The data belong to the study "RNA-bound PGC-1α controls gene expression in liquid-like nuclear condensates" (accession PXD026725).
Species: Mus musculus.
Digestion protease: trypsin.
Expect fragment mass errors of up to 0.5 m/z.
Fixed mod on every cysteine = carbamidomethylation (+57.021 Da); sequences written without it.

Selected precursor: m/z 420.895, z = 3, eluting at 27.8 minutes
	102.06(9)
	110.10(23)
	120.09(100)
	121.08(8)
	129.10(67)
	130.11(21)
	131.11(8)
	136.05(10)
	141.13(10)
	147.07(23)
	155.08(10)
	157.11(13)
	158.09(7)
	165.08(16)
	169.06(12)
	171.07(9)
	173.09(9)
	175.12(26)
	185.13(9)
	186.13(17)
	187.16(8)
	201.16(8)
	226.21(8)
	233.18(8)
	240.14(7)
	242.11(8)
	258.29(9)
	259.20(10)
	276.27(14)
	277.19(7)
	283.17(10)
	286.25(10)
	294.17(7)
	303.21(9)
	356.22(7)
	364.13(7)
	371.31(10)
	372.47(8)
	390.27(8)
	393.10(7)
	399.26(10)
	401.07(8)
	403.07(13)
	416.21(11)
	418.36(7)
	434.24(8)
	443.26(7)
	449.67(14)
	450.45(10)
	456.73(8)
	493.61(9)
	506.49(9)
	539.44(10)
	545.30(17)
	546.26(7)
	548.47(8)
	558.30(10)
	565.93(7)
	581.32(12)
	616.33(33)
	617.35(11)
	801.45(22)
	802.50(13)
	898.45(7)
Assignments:
* 120.09 = imm. F
* 616.33 = y5+
* 175.12 = y1+
* 801.45 = y7+
* 545.30 = y4+
* 449.67 = y8++
* 276.27 = b2+
* 157.11 = y1-H2O+
* 802.50 = y7+ isotope
* 617.35 = y5+ isotope
* 416.21 = y3+
* 399.26 = y3-NH3+
* 259.20 = b5++ or b2-NH3+
* 493.61 = y9++
* 303.21 = y2+
* 548.47 = y10-H2O++
* 546.26 = y4+ isotope
* 898.45 = y8+
* 443.26 = b4-NH3+
Best hit: FQSPGKAEIQR, probability 99%
Modified residues: none | Matched intensity: 40% | Bonds covered: 8 of 10 | Source protein: Cell surface hyaluronidase (Cemip2, Q5FWI3) | Position in protein: 1215-1225 | Taxon: Mus musculus | Residues the ladder does not order: F1-Q2, G5-K6